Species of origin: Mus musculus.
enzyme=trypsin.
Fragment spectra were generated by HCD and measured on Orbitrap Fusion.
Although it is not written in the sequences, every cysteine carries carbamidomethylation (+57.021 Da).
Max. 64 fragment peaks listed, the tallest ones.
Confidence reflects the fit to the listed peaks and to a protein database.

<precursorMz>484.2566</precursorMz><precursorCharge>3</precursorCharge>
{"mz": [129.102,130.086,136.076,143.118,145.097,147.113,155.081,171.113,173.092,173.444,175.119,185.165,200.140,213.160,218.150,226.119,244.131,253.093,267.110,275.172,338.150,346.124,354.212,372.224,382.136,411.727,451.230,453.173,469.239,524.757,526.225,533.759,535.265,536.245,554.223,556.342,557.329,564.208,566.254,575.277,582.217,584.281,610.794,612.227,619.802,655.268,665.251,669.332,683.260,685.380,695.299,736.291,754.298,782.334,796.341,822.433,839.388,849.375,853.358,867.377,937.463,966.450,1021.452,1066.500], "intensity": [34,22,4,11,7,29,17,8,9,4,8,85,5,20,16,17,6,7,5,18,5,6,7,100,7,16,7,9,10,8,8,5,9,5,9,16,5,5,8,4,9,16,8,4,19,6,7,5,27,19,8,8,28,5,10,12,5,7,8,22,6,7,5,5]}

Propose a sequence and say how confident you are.
#1 IVATEDHEALPGAK [secure]

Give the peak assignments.
129.102 [y1-H2O] | 130.086 [y1-NH3] | 143.118 [internal VA-CO] | 145.097 [internal AT-CO] | 147.113 [y1] | 155.081 [internal PG] | 171.113 [internal VA] | 173.092 [internal AT] | 185.165 [a2] | 200.140 [y2-H2O] | 213.160 [b2] | 218.150 [y2] | 226.119 [internal PGA] | 253.093 [internal DH] | 267.110 [internal HE] | 275.172 [y3] | 346.124 [internal TED] | 354.212 [y4-H2O] | 372.224 [y4] | 382.136 [internal EDH] | 411.727 [y8^2] | 451.230 [internal HEAL] | 453.173 [internal DHEA] | 469.239 [y9^2] | 524.757 [y10-H2O^2] | 533.759 [y10^2] | 556.342 [y6] | 575.277 [y11-H2O^2] | 584.281 [y11^2] | 610.794 [y12-H2O^2] | 619.802 [y12^2] | 669.332 [y13^2] | 685.380 [y7] | 822.433 [y8] | 937.463 [y9] | 966.450 [b9] | 1066.500 [y10]

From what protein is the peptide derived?
N-acetylaspartate synthetase (Nat8l, Q3UGX3), residues 14 to 27.